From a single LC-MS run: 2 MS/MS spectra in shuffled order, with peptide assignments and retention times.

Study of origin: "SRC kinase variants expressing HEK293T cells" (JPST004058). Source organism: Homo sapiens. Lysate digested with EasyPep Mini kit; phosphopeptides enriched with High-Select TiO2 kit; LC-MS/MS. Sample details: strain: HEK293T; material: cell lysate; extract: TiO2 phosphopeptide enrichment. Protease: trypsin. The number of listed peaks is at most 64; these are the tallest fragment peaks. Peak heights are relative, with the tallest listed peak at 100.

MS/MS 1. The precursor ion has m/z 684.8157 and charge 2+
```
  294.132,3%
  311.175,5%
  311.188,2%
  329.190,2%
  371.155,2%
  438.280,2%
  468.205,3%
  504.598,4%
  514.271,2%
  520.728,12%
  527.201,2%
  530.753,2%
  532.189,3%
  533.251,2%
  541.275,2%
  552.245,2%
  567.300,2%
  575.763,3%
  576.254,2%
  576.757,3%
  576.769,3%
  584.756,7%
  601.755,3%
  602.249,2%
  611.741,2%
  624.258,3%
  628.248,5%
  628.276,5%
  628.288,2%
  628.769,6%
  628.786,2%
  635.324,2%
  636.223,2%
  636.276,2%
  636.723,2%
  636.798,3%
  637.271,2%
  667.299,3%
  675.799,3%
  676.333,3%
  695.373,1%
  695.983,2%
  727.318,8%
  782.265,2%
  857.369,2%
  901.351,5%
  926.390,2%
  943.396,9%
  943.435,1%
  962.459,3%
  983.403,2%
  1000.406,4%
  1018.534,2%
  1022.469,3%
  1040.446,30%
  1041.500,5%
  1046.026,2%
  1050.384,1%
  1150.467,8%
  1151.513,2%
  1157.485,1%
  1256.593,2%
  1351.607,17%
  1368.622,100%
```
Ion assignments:
311.175,b3-H2O
520.728,y8^2
527.201,y3
584.756,y9^2
628.248,y4
628.276,y10^2
727.318,y5
943.396,y7
962.459,b9-NH3
1040.446,y8
1368.622,p
Proposed peptides:
* LSQPSEVTHY[+79.9663]K, probability 0.99
RT (min): 18.5

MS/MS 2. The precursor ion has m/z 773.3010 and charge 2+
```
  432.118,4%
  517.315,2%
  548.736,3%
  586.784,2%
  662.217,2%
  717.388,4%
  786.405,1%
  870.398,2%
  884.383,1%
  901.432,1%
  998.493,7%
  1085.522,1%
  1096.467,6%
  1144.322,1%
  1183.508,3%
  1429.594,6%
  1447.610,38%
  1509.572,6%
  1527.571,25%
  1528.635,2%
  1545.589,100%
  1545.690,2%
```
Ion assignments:
432.118,b4-H2O
517.315,y4
548.736,y9^2
586.784,y11-H3PO4^2
662.217,b6
717.388,y6
786.405,y7-H3PO4
884.383,y7
901.432,y8-H3PO4
998.493,y9-H3PO4
1085.522,y10-H3PO4
1096.467,y9
1144.322,b10
1183.508,y10
1545.589,p
Proposed peptides:
* C[+57.0215]DSSPDS[+79.9663]AEDVRK, probability 0.99
RT (min): 12.2